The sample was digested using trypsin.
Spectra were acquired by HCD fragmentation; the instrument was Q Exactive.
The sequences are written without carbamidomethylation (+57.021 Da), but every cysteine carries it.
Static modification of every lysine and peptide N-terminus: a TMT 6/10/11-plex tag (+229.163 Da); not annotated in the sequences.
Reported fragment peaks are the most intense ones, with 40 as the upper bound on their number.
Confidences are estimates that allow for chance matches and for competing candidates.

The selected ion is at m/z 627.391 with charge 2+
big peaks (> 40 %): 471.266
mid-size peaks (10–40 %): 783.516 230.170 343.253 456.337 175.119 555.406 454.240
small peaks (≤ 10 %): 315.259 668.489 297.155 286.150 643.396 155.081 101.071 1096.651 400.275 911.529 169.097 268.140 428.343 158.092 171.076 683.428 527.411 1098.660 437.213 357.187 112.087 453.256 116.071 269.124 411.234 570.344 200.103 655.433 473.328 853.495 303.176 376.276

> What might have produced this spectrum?
1. LLVLDPAQR (prob. 0.99)

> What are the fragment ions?
  101.07 Q immonium
  112.09 R-NH3 immonium
  158.09 y1-NH3
  169.10 int(PA)
  175.12 y1
  200.10 int(AQ)
  230.17 cleaved tag
  286.15 y2-NH3
  297.16 int(PAQ)
  303.18 y2
  315.26 a1
  343.25 b1
  357.19 y3-NH3
  428.34 a2
  453.26 y4-H2O
  454.24 y4-NH3
  456.34 b2
  471.27 y4
  527.41 a3
  555.41 b3
  668.49 b4
  783.52 b5
  911.53 y8

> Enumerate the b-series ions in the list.
b1, b2, b3, b4 and b5.

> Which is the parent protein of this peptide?
Cyclin-dependent kinase 9 (Cdk9, Q99J95), residues 295 to 303.